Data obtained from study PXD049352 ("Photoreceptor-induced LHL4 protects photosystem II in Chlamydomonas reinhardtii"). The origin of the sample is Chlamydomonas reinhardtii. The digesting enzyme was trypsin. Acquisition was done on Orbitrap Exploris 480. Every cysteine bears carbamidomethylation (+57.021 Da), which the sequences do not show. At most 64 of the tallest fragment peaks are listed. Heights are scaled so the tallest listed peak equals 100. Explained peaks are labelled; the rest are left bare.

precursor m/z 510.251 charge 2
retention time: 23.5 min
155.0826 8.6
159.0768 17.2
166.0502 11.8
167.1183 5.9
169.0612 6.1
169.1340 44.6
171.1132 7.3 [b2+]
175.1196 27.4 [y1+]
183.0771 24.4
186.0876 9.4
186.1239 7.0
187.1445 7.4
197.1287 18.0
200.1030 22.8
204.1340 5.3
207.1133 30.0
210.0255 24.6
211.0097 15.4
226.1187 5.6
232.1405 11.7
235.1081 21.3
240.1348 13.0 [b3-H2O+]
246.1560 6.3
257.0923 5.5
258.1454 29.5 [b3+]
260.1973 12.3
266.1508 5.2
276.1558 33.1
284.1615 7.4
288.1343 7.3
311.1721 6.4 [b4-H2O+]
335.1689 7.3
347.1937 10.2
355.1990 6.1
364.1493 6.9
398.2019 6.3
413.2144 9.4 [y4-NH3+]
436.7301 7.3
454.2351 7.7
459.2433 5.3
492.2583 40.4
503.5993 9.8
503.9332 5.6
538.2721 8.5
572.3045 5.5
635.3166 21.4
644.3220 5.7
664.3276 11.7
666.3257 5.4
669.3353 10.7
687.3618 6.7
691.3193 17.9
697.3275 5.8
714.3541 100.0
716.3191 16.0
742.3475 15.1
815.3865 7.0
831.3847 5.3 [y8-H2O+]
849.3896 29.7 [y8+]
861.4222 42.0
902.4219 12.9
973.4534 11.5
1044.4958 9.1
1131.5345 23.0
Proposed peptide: GLSATCTGPR - probable
PTMs: only the fixed ones
Intensity explained: 13%
Backbone bonds with an ion: 3 of 9
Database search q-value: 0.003
Source protein: Pherophorin domain-containing protein (CHLRE_14g612633v5, A0A2K3CXE4)
Organism: Chlamydomonas reinhardtii